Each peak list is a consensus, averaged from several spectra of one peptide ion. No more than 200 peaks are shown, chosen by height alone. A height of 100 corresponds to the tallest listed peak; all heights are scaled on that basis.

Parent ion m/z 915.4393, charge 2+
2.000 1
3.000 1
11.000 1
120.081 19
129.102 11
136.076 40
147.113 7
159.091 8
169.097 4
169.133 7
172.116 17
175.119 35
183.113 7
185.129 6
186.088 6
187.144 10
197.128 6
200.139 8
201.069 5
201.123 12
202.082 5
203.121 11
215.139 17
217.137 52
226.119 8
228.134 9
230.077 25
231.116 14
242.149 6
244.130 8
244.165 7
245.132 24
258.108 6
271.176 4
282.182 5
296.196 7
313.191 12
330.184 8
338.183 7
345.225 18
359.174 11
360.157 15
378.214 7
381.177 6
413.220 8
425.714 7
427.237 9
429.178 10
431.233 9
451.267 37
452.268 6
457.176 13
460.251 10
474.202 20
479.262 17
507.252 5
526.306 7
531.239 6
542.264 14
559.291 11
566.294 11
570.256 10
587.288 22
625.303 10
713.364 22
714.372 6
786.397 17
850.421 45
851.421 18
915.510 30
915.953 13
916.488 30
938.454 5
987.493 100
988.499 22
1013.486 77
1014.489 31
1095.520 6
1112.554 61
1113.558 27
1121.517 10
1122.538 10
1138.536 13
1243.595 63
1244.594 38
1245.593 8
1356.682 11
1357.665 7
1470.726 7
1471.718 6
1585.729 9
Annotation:
y1 175.12
y2 338.18
y3 451.27
y4 566.29
y5 713.36
y6 850.42
y7 1013.49
y7(2+) 507.25
y8 1112.55
y9 1243.60
y10 1356.68
y11 1470.73
b2 245.13
b3 360.16
b4 474.20
b5 587.29
y8-NH3 1095.52
b4-NH3 457.18
b5-NH3 570.26
a2 217.14
a5 559.29
int NL-CO 200.14
int DN-CO 202.08
int MV-CO 203.12
int NL 228.13
int DN 230.08
int MV 231.12
int NLM 359.17
int MVYH 531.24
immonium F 120.08
immonium Y 136.08
y3+i 452.27
y5+i 714.37
y6+i 851.42
y7+i 1014.49
y8+i 1113.56
y9+i 1244.59
y9+2i 1245.59
y10+i 1357.67
y11+i 1471.72
Possible identities:
* MLDNLMVYHFDLYR	almost certain, 99%
PTMs: none | Elemental formula: C84H124N20O22S2 | Theoretical neutral mass: 1828.8640 Da | Share of listed intensity explained: 59% | Bonds covered: 12 of 13 | Order taken from the database: M1-L2

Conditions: Species: Escherichia coli. The spectra were recorded with HCD fragmentation.